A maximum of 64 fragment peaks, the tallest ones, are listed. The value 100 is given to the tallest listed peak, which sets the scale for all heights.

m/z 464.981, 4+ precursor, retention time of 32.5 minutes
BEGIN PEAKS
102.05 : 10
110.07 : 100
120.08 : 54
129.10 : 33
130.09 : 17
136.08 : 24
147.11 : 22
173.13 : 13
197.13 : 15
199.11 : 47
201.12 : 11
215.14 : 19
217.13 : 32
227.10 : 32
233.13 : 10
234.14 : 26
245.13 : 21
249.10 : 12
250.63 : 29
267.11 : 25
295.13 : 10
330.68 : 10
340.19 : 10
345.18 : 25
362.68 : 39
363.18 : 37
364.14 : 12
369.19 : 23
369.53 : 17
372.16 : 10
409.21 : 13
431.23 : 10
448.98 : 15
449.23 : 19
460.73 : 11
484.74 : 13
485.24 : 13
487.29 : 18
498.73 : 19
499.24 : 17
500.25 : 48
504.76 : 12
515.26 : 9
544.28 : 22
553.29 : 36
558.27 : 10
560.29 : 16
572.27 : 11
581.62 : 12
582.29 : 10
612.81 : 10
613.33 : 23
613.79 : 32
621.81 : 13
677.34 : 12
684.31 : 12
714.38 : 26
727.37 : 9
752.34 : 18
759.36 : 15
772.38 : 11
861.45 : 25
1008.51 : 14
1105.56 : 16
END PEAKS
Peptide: PELM[Oxidation]QHPFFTLHESK (0.99)
Mods: oxidation on M4
Theoretical neutral mass: 1855.8927 Da
Matched intensity: 79%
Bond coverage: 12 of 14
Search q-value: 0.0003
Neutral mass: 1855.895 Da
Termini: one end was not made by the enzyme
Assigned peaks: 102.05 immonium E, 110.07 immonium H, 120.08 immonium F, 129.10 y1-18, 130.09 y1-17, 147.11 y1, 197.13 int. TL-18, 199.11 a2, 215.14 int. TL, 217.13 int. PF-28, 227.10 b2, 234.14 y2, 245.13 int. PF, 249.10 int. HE-18, 250.63 y4^2+, 267.11 int. HE, 340.19 b3, 345.18 y3-18, 363.18 y3, 369.19 y9^3+, 369.53 y9^3+ isotope, 431.23 y7^2+, 448.98 parent-64^4+, 449.23 parent-64^4+ isotope, 460.73 parent-17^4+, 498.73 b8^2+, 499.24 b8^2+ isotope, 500.25 y4, 504.76 y8^2+, 544.28 y13^3+, 553.29 y9^2+, 572.27 b9^2+, 612.81 y10-18^2+, 613.33 y5, 613.79 b10-18^2+, 621.81 y10^2+, 677.34 y11-17^2+, 714.38 y6, 727.37 y12-64^2+, 752.34 b6, 759.36 y12^2+, 861.45 y7, 1008.51 y8, 1105.56 y9

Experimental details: Sample conditions: run type: standard; material: synthetic tryptic peptide pool. The measurements used Orbitrap Fusion ETD as the mass spectrometer and HCD for fragmentation. Origin: chemical peptide synthesis.